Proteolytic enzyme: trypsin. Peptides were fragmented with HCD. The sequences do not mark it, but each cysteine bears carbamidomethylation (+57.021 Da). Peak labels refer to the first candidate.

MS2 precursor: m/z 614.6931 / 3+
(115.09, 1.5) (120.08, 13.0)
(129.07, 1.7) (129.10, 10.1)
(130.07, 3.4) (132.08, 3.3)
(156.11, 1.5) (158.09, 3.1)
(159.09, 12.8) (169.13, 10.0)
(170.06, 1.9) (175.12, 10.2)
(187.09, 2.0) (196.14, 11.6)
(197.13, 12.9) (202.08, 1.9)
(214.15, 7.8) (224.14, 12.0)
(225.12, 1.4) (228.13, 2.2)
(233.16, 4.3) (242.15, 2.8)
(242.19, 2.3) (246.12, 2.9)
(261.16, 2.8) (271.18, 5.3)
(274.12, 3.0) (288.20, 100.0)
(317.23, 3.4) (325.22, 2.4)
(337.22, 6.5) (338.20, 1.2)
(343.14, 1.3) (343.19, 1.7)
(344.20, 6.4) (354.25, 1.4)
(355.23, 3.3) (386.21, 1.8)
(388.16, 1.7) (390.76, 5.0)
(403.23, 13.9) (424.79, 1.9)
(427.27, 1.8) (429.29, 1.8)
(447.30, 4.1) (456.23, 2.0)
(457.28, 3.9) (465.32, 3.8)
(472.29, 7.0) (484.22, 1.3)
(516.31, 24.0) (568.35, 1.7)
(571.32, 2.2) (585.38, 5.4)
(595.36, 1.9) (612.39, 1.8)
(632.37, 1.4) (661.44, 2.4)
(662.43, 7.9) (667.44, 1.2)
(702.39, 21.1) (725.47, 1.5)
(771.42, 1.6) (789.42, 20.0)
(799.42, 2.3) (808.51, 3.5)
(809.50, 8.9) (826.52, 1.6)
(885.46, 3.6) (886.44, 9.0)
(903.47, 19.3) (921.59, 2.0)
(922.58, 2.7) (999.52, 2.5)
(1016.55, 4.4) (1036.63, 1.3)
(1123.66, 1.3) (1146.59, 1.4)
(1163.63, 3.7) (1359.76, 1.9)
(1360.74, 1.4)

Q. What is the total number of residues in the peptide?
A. 15 residues.

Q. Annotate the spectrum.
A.
175.12: y1+
288.20: y2+
403.23: y3+
516.31: y4+
702.39: y5+
789.42: y6+
903.47: y7+
1016.55: y8+
1163.63: y9+
242.15: b2+
355.23: b3+
826.52: b7+
158.09: y1-NH3+
271.18: y2-NH3+
386.21: y3-NH3+
343.19: y5-NH3++
771.42: y6-H2O+
885.46: y7-H2O+
886.44: y7-NH3+
999.52: y8-NH3+
1146.59: y9-NH3+
224.14: b2-H2O+
225.12: b2-NH3+
337.22: b3-H2O+
338.20: b3-NH3+
465.32: b4-H2O+
233.16: b4-H2O++
661.44: b6-H2O+
662.43: b6-NH3+
808.51: b7-H2O+
809.50: b7-NH3+
921.59: b8-H2O+
922.58: b8-NH3+
1036.63: b9-NH3+
1123.66: b10-NH3+
214.15: a2+
169.13: internal PV-CO
197.13: internal PV
202.08: internal NS
228.13: internal LN
242.19: internal LK
246.12: internal SW-CO
261.16: internal FL
274.12: internal SW
325.22: internal KPV
344.20: internal PVF
388.16: internal NSW
457.28: internal PVFL
472.29: internal KPVF
571.32: internal PVFLN
120.08: imm(F)
159.09: imm(W)

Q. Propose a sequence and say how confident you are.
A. QLLKPVFLNSWIDLR
Assignment confidence: 0.99

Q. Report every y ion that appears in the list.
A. y1, y2, y3, y4, y5, y6, y7, y8 and y9.

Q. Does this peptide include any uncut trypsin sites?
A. Zero missed sites.

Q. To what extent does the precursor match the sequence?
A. From the calculated m/z, 614.6927, an error of +0.6 ppm follows.